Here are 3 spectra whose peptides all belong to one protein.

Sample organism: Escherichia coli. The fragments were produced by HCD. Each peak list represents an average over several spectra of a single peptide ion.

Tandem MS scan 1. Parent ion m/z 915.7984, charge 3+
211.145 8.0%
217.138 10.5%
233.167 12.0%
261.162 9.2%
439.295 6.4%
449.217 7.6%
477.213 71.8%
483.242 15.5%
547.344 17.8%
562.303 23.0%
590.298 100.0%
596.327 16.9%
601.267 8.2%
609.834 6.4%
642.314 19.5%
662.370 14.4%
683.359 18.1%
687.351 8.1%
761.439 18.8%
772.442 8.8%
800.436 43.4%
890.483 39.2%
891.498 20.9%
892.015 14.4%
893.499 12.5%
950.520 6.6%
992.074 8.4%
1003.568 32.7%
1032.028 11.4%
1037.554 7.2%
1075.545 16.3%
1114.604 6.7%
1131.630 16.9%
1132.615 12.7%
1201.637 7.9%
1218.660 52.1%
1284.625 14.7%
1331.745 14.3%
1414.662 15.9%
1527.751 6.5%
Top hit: MITHISPLGSMDMLSQLEVDMLKR
Confidence: confident, 99%
Ions assigned: 211.145 = PL internal, 217.138 = a2, 483.242 = b4, 547.344 = y4, 596.327 = b5, 601.267 = PLGSMD internal, 609.834 = y10²⁺, 642.314 = b12²⁺, 662.370 = y5, 683.359 = b6, 761.439 = y6, 890.483 = y7, 891.498 = y7 13C, 893.499 = b8, 950.520 = b9, 1003.568 = y8, 1032.028 = y18²⁺, 1037.554 = b10, 1075.545 = y19²⁺, 1114.604 = y9-NH3, 1131.630 = y9, 1132.615 = y9 13C, 1201.637 = y10-NH3, 1218.660 = y10, 1331.745 = y11, 1414.662 = b13, 1527.751 = b14

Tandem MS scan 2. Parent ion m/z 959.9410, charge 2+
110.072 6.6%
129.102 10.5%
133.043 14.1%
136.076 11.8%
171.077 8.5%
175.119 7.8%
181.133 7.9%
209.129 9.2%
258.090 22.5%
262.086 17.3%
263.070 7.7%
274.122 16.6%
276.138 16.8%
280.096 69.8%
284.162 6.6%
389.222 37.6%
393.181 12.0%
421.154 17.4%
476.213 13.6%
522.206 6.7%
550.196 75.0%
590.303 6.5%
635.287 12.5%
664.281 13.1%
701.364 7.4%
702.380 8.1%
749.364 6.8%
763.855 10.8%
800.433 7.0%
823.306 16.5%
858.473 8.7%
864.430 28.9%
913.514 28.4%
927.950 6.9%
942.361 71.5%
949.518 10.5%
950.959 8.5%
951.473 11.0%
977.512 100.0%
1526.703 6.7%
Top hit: M[+15.9949]KLPGSAYIPC[+57.0215]YEIC[+57.0215]T
Confidence: confident, 99%
Ions assigned: 133.043 = immonium C(cam), 136.076 = immonium Y, 258.090 = PC[+57.0215] internal, 262.086 = y2-H2O, 274.122 = IC[+57.0215] internal, 276.138 = b2, 280.096 = y2, 389.222 = b3, 393.181 = y3, 421.154 = PC[+57.0215]Y internal, 476.213 = PGSAY internal, 550.196 = PC[+57.0215]YE internal, 701.364 = b7, 763.855 = b13²⁺, 800.433 = b8-CH4SO, 823.306 = PC[+57.0215]YEIC[+57.0215] internal, 864.430 = b8, 913.514 = b9-CH4SO, 927.950 = prec-CH4SO²⁺, 942.361 = y7, 949.518 = a9, 977.512 = b9, 1526.703 = b13

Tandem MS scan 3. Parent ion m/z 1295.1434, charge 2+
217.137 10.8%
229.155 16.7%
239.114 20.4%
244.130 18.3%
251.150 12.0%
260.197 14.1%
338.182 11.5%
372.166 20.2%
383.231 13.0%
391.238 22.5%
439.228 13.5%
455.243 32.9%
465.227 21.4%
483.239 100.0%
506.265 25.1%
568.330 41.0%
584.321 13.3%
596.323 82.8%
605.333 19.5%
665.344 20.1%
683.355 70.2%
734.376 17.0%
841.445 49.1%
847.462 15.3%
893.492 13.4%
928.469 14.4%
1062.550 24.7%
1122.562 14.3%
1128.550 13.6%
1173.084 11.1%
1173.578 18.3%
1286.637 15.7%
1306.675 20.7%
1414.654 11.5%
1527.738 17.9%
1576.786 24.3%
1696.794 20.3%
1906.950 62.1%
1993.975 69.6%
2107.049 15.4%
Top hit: MITHISPLGSMDMLSQLEVDMLK
Confidence: confident, 99%
Ions assigned: 217.137 = a2, 239.114 = TH internal, 251.150 = HI internal, 260.197 = y2, 338.182 = HIS internal, 391.238 = y3, 439.228 = THIS internal, 455.243 = a4, 465.227 = b4-H2O, 483.239 = b4, 506.265 = y4, 568.330 = a5, 596.323 = b5, 605.333 = y5, 665.344 = b6-H2O, 683.355 = b6, 734.376 = y6, 847.462 = y7, 893.492 = b8, 928.469 = b17²⁺, 1062.550 = y9, 1122.562 = y20²⁺, 1173.084 = y21²⁺, 1173.578 = y21²⁺ 13C, 1286.637 = prec-NH3²⁺, 1306.675 = y11, 1414.654 = b13, 1527.738 = b14, 1696.794 = y15, 1906.950 = y17, 1993.975 = y18, 2107.049 = y19

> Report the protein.
Pyrimidine/purine nucleotide 5'-monophosphate nucleosidase (ppnN, P0ADR8).

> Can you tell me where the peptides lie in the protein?
MITHISPLGSMDMLSQLEVDMLK (1-23), MITHISPLGSMDMLSQLEVDMLKR (1-24), MKLPGSAYIPCYEICT (439-454).

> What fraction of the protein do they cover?
40 out of 454 residues (9%).